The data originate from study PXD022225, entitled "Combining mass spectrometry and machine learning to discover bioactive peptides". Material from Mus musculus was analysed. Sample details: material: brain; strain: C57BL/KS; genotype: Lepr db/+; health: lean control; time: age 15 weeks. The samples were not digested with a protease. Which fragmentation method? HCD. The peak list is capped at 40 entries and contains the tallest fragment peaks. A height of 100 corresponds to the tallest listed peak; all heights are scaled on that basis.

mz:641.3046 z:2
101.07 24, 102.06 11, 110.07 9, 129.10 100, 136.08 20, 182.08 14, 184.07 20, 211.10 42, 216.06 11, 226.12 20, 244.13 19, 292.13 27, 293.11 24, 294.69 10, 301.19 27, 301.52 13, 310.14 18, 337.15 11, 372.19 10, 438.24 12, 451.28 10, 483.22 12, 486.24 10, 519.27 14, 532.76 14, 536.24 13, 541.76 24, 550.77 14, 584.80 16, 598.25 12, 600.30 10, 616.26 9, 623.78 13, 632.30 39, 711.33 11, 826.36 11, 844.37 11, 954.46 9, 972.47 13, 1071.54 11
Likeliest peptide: EDKQDIDKQY (almost certain)
Modifications: none; Matched intensity: 52%; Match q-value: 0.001; From protein: Septin-5 (Septin5, Q9Z2Q6); Protein positions: 15-24; Taxon: Mus musculus; Neutral mass: 1280.595 Da; Order taken from the database: E1-D2, K3-D5, I6-D7
Assignments: 101.07 imm Q | 102.06 a1 | 136.08 imm Y | 182.08 y1 | 244.13 internal DK | 292.13 y2-H2O | 293.11 y2-NH3 | 310.14 y2 | 372.19 internal DKQ | 438.24 y3 | 483.22 b4-H2O | 519.27 y8^2+ | 536.24 y4-NH3 | 541.76 b9-H2O^2+ | 550.77 b9^2+ | 598.25 b5-H2O | 616.26 b5 | 632.30 prec-H2O^2+ | 711.33 b6-H2O | 826.36 b7-H2O | 844.37 b7 | 954.46 b8-H2O | 972.47 b8